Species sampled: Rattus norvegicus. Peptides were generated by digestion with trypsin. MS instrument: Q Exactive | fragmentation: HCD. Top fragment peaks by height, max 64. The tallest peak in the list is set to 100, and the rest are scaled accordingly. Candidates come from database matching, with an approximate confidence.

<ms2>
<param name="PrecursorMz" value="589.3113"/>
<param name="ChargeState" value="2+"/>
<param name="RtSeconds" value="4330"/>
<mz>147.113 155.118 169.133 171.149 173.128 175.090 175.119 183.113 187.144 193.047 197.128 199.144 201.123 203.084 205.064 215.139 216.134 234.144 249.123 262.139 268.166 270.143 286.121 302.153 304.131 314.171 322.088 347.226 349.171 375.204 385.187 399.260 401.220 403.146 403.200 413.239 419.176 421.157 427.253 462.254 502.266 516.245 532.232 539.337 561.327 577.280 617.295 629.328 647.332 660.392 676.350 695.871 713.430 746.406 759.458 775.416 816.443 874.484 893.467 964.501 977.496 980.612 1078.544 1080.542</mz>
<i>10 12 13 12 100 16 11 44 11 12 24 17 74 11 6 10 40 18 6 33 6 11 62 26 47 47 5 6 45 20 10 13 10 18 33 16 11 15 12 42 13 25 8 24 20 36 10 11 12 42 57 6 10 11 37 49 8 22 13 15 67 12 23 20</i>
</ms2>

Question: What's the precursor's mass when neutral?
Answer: 1176.608 Da [(m/z − 1.00728) × 2].

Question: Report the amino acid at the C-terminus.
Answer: The residue is aspartate (D).

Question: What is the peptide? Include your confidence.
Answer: VTCVVVDISKD (prob. 99%)

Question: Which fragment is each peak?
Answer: 171.149 -> internal-VV-CO, 173.128 -> a2, 175.090 -> internal-CV-CO, 183.113 -> b2-H2O, 199.144 -> internal-VV, 201.123 -> b2, 203.084 -> internal-CV, 205.064 -> internal-TC, 216.134 -> internal-SK, 262.139 -> y2, 286.121 -> b3-H2O, 302.153 -> internal-CVV, 304.131 -> b3, 314.171 -> internal-VVD, 349.171 -> y3, 375.204 -> a4, 385.187 -> b4-H2O, 401.220 -> internal-CVVV, 403.200 -> b4, 413.239 -> internal-VVVD, 427.253 -> internal-VVDI, 462.254 -> y4, 502.266 -> b5, 577.280 -> y5, 676.350 -> y6, 775.416 -> y7, 874.484 -> y8, 977.496 -> y9, 1078.544 -> y10

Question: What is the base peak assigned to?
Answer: The peak at m/z 173.128 is a2: the first 2 residues (VT), charge 1+, minus CO.